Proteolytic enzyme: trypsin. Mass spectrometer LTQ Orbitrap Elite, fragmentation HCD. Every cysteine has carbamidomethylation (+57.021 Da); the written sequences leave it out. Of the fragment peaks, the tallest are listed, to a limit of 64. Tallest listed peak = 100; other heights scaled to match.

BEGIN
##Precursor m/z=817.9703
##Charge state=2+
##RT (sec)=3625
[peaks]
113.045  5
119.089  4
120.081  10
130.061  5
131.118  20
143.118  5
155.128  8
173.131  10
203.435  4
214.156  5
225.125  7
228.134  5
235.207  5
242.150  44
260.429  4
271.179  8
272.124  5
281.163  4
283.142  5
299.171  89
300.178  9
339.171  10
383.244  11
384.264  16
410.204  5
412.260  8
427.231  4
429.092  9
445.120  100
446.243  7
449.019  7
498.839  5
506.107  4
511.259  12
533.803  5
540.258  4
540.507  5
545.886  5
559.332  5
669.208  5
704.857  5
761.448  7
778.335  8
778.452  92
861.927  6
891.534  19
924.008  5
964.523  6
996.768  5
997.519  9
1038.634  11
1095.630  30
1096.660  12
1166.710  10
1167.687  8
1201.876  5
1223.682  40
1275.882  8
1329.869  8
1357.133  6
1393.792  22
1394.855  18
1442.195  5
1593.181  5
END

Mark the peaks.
[(120.081, "immonium F"), (155.128, "y1"), (214.156, "a2"), (225.125, "b2-NH3"), (228.134, "internal NL"), (242.150, "b2"), (271.179, "a3"), (281.163, "b3-H2O"), (283.142, "internal PAN"), (299.171, "b3"), (383.244, "y3"), (412.260, "b4"), (778.452, "y7"), (891.534, "y8"), (1095.630, "y10"), (1223.682, "y12"), (1393.792, "y14")]

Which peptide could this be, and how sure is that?
IQGIGAGFIPANLDLK(+8)
Estimated probability: 0.99
Also possible: none found

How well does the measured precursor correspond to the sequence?
Theory gives m/z 817.9714; the error is then -1.4 ppm.

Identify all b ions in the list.
b2, b3 and b4.